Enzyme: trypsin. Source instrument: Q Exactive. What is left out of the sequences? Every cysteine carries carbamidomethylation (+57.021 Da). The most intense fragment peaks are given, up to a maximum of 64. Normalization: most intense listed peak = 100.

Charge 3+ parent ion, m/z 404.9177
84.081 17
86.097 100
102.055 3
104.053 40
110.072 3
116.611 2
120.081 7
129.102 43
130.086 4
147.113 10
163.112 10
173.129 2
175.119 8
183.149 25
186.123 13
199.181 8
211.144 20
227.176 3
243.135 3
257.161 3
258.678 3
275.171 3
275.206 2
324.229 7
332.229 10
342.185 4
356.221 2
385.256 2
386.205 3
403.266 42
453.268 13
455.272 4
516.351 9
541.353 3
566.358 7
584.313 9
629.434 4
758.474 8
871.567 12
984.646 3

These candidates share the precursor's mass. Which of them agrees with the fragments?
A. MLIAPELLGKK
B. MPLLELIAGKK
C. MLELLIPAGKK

B, that is, MPLLELIAGKK. A count of matched b and y ions gives 4 for A, 14 for B and 5 for C.

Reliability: 0.99
Annotated peaks:
84.081: immonium K-NH3
86.097: immonium L/I
102.055: immonium E
104.053: immonium M
129.102: y1-H2O+
130.086: y1-NH3+
147.113: y1+
183.149: int PL-CO
186.123: int GK
199.181: int LL-CO
211.144: int PL
227.176: int LL
243.135: int LE
257.161: int AGK
258.678: y5++
275.206: y2+
324.229: int PLL
332.229: y3+
342.185: b3+
356.221: int LLE
385.256: y4-H2O+
403.266: y4+
453.268: int PLLE
455.272: b4+
516.351: y5+
541.353: y10++
566.358: int PLLEL
584.313: b5+
629.434: y6+
758.474: y7+
871.567: y8+
984.646: y9+